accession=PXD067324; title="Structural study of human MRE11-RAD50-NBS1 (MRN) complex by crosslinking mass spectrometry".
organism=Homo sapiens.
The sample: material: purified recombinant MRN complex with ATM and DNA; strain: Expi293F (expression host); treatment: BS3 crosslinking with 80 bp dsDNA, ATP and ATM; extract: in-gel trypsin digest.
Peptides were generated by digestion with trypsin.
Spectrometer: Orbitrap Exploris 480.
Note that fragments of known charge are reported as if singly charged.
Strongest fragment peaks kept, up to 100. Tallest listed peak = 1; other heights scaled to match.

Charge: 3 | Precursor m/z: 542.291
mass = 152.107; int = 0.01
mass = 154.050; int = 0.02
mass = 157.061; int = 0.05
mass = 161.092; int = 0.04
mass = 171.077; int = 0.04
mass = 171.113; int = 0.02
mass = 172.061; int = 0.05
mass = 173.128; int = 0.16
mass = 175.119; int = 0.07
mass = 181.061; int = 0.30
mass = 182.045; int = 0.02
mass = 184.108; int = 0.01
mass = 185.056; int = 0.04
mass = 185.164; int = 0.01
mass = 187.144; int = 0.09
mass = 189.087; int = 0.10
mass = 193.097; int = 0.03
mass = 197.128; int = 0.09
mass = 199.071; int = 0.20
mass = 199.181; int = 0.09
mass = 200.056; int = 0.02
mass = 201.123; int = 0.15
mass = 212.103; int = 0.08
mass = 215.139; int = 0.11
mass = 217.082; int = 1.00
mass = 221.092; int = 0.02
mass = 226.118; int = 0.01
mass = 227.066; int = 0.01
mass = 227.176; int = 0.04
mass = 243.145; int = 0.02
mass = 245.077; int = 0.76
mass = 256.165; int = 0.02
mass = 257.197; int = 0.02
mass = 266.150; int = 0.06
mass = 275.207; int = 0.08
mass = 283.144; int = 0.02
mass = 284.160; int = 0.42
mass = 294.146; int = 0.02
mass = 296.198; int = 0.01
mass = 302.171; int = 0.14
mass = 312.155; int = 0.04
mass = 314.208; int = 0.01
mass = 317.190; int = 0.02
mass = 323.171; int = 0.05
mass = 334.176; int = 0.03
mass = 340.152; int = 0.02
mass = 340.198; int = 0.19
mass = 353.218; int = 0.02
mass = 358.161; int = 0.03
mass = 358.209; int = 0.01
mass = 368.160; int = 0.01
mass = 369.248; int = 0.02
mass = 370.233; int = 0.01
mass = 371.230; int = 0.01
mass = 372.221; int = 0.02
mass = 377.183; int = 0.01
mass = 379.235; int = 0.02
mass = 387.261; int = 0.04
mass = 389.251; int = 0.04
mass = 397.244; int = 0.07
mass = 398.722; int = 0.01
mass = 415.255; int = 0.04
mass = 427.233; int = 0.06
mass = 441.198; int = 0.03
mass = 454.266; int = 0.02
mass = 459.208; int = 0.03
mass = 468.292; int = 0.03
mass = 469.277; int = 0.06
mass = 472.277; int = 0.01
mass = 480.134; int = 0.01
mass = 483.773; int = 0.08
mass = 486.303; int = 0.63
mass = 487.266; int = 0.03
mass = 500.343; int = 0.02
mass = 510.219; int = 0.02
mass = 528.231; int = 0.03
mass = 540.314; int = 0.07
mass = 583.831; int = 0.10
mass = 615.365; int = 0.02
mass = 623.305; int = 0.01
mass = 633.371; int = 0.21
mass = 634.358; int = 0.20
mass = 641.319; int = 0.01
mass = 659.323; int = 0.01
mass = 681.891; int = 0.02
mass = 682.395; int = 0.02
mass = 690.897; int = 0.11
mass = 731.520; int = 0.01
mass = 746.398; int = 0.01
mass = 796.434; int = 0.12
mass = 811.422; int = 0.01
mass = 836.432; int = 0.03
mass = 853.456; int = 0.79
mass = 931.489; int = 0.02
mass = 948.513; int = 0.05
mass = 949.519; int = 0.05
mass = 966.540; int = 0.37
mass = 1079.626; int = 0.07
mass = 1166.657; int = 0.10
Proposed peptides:
- DELTSLLGYFPNKK, confident
PTMs: none
Formula: C75H117N17O23
Theoretical neutral mass: 1623.8508 Da
Explained intensity: 84%
Bond coverage: 11 of 13
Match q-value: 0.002
Protein match: DNA repair protein RAD50 (RAD50, Q92878)
Residues: 561-574
Protein's organism: Homo sapiens
Neutral mass: 1623.851 Da
Cleavage: one end was not made by the enzyme
Peaks accounted for: 217.082 -> a_2; 853.456 -> y_7; 245.077 -> b_2; 486.303 -> y_4; 284.160 -> int LTS-H2O; 966.540 -> y_8; 633.371 -> y_5; 634.358 -> y_11^2; 340.198 -> int PNK; 173.128 -> int SL-CO; 201.123 -> int SL; 302.171 -> int LTS; 796.434 -> y_6; 215.139 -> int LT; 690.897 -> y_12^2; 583.831 -> y_10^2; 189.087 -> int TS; 1166.657 -> y_10; 199.181 -> int LL-CO; 197.128 -> int LT-H2O; 187.144 -> int LT-CO; 212.103 -> int PN; 483.773 -> y_8^2; 275.207 -> y_2; 540.314 -> y_9^2; 1079.626 -> y_9; 427.233 -> y_7^2; 469.277 -> y_4-NH3; 949.519 -> y_8-NH3; 389.251 -> y_3; 171.077 -> int TS-H2O; 415.255 -> int LTSL; 227.176 -> int LL; 161.092 -> int TS-CO; 193.097 -> int GY-CO; 358.161 -> b_3; 487.266 -> int FPNK; 334.176 -> int LGY; 468.292 -> y_4-H2O; 836.432 -> y_7-NH3; 441.198 -> b_4-H2O; 459.208 -> b_4; 528.231 -> b_5-H2O; 221.092 -> int GY; 243.145 -> int NK; 372.221 -> y_3-NH3; 682.395 -> y_12-H2O^2 isotope; 681.891 -> y_12-H2O^2; 171.113 -> int LG; 317.190 -> y_5^2; 257.197 -> y_2-H2O; 340.152 -> b_3-H2O; 811.422 -> b_8-H2O; 296.198 -> int SLL-H2O; 371.230 -> int SLLG; 184.108 -> int PN-CO; 314.208 -> int SLL; 659.323 -> b_6; 368.160 -> int GYF; 398.722 -> y_6^2; 227.066 -> b_2-H2O; 641.319 -> b_6-H2O